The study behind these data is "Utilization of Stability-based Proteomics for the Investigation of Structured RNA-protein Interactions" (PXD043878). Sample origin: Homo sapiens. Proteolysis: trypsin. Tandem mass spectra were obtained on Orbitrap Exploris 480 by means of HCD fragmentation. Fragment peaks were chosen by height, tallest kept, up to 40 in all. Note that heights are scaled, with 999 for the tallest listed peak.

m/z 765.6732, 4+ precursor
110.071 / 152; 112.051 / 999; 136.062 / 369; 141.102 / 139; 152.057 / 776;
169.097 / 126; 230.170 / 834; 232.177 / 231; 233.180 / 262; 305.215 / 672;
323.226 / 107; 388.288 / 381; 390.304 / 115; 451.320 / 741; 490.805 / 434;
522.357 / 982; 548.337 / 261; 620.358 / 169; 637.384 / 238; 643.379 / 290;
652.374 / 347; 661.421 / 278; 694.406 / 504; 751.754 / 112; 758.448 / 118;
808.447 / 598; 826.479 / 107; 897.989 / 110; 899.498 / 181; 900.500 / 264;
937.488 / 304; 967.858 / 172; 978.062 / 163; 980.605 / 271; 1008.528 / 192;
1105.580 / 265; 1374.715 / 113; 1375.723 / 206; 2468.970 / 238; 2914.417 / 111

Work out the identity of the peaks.
y_1 +K[+304.2071]	451.320
y_2 +A	522.357
y_3 +D	637.384
y_4 +G	694.406
y_5 +N	808.447
y_6 +E	937.488
y_7 +A	1008.528
y_8 +P	1105.580
b_4	980.605
b_4++	490.805
b_11++	978.062
b_11+++	652.374
y_3-NH3	620.358
int PA-CO	141.102
int PA	169.097
cleaved tag	305.215

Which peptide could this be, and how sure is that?
[+304.2071]-GK[+304.2071]ADAGK[+304.2071]EGNNPAENGDAK[+304.2071] (almost certain)

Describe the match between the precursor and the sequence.
Expected m/z 765.6770; deviation -5.0 ppm.

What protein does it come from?
Non-histone chromosomal protein HMG-17 (HMGN2, P05204), residues 58 to 76.

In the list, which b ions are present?
b4 and b11.